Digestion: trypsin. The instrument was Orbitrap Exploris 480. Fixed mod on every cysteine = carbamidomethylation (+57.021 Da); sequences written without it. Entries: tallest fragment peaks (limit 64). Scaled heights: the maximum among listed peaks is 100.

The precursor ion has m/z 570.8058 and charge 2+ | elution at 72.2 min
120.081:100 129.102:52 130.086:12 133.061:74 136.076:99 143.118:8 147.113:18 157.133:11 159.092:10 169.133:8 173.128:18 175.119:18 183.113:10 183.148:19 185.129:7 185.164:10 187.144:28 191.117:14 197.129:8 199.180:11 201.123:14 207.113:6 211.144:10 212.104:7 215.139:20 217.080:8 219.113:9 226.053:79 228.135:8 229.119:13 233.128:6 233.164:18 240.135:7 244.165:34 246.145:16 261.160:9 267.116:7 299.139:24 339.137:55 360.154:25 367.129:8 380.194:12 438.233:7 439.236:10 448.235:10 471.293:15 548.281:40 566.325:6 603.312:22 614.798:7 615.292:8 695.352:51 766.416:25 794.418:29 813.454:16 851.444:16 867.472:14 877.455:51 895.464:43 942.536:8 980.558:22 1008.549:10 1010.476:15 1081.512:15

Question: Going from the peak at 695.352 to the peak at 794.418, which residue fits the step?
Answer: For a gap of 99.066, the match is valine (V), with residue mass 99.068.

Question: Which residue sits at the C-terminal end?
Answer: N, that is, asparagine.

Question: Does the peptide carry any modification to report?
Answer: No.

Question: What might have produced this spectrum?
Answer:
1) RIYDFVTLN [secure, 98%]

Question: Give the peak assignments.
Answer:
| m/z | ion |
|---|---|
| 120.081 | imm(F) |
| 133.061 | y1 |
| 136.076 | imm(Y) |
| 228.135 | y2-H2O |
| 229.119 | y2-NH3 |
| 246.145 | y2 |
| 439.236 | b7-H2O++ |
| 448.235 | b7++ |
| 548.281 | b4 |
| 695.352 | b5 |
| 794.418 | b6 |
| 867.472 | a7 |
| 877.455 | b7-H2O |
| 895.464 | b7 |
| 980.558 | a8 |
| 1008.549 | b8 |

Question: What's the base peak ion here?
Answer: Ion: imm(F). m/z: 120.081. Corresponds to the immonium ion of phenylalanine.

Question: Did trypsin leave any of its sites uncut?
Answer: The peptide has 1, after R1.

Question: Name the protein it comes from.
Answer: Transglutaminase-like enzyme, predicted cysteine protease (Ferpe_2004, H9UEV9), residues 281 to 289.

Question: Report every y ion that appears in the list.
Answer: y1 and y2.